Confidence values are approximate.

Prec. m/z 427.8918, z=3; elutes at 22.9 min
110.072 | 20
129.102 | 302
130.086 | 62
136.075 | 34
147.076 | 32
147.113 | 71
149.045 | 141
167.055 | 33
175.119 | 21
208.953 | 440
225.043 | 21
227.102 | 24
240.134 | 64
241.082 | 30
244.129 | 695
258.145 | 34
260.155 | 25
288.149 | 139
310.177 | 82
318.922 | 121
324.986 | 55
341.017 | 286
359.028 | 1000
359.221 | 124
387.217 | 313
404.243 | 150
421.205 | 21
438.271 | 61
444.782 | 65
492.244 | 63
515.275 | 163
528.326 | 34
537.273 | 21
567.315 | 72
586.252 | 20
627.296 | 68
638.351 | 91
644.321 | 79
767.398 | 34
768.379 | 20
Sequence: RMVQEAEKYK
Reliability: 0.99
Mods: none; Calculated monoisotopic mass: 1280.6547 Da; Precursor mass error: -0.9 ppm; Share of listed intensity explained: 36%; Bond coverage: 8 of 9; Measured neutral mass: 1280.654 Da; Residues whose order the peaks leave open: R1-M2
Annotation: 129.102: y(1)-H2O | 130.086: y(1)-NH3 | 136.075: immonium Y | 147.076: y(2)-NH3++ | 147.113: y(1) | 258.145: b(4)++ | 260.155: a(2) | 288.149: b(2) | 310.177: y(2) | 359.221: a(3) | 387.217: b(3) | 421.205: internal EKY | 438.271: y(3) | 492.244: internal AEKY | 515.275: b(4) | 567.315: y(4) | 627.296: b(5)-NH3 | 638.351: y(5) | 644.321: b(5) | 767.398: y(6)

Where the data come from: Organism: Homo sapiens. The data were collected using HCD fragmentation.